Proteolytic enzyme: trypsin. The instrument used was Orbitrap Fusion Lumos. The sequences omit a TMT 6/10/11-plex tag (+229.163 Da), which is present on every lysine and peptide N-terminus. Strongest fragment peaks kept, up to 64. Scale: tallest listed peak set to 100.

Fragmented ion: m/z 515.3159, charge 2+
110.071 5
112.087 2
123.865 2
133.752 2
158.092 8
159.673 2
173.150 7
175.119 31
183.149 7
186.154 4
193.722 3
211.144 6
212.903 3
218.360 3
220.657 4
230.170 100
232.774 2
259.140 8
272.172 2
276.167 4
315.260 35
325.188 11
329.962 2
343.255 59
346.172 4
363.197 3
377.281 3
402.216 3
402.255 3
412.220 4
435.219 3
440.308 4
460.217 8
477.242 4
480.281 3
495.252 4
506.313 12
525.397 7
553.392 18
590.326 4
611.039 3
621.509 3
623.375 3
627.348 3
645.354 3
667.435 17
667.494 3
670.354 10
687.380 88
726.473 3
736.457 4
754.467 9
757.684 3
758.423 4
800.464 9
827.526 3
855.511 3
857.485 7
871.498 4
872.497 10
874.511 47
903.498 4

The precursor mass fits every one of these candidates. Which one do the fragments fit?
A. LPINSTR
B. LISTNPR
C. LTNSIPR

A: LPINSTR. The counts of b and y ions that match are 12 for A, 5 for B and 5 for C.

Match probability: 0.95
Ion assignments: 112.087: imm(R-17), 158.092: y1-17, 175.119: y1, 183.149: internal-PI-28, 211.144: internal-PI, 230.170: whole tag, 259.140: y2-17, 276.167: y2, 315.260: a1, 325.188: internal-PIN, 343.255: b1, 346.172: y3-17, 363.197: y3, 412.220: internal-PINS, 440.308: b2, 460.217: y4-17, 477.242: y4, 506.313: prec-18^2, 525.397: a3, 553.392: b3, 590.326: y5, 667.435: b4, 670.354: y6-17, 687.380: y6, 726.473: a5, 736.457: b5-18, 754.467: b5, 855.511: b6